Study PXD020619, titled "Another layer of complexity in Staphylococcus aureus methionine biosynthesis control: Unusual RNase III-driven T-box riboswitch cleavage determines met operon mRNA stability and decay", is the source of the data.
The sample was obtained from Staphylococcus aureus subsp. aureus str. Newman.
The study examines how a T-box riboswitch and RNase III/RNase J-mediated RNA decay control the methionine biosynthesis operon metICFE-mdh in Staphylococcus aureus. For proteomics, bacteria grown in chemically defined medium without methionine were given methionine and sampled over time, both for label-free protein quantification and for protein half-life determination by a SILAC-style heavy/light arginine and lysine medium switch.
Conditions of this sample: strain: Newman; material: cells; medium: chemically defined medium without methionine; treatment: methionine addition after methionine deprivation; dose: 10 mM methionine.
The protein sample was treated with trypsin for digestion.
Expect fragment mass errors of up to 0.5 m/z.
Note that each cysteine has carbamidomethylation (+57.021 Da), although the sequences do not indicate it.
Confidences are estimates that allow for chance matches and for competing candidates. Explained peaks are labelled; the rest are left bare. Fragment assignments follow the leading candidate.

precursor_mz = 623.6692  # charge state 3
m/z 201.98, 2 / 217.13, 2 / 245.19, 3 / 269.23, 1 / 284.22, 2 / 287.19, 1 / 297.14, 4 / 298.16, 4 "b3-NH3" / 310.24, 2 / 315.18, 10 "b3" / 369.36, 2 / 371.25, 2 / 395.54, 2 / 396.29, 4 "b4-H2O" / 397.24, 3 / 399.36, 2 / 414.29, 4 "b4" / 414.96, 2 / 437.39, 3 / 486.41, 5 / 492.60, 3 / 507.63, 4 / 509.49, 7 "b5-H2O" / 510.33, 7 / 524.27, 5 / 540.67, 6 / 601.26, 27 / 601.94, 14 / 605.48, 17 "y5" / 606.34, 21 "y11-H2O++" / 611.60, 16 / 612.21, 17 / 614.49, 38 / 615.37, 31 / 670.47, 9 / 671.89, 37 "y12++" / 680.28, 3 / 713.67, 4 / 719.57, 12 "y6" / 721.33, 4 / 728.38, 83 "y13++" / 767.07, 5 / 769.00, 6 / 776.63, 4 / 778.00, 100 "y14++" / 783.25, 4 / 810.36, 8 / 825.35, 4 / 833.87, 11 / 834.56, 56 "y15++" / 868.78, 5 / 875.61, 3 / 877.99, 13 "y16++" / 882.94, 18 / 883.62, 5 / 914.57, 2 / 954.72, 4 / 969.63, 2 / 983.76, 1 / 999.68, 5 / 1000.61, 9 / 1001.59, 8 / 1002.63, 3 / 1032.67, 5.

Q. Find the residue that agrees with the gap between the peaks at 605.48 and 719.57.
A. A difference of 114.09 is observed; it matches asparagine (N), residue mass 114.04.

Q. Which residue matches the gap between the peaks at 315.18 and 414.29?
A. The gap is 99.11, which matches valine (V), residue mass 99.07.

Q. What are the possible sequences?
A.
#1 NSLVLIGDK(+8)DSNYTSVK(+8), 99%

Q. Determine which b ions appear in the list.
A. b3 and b4.

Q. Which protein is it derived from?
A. Molybdenum ABC transporter, periplasmic molybdate-binding protein (modA, A0A0H3K9Z9), residues 119 to 135.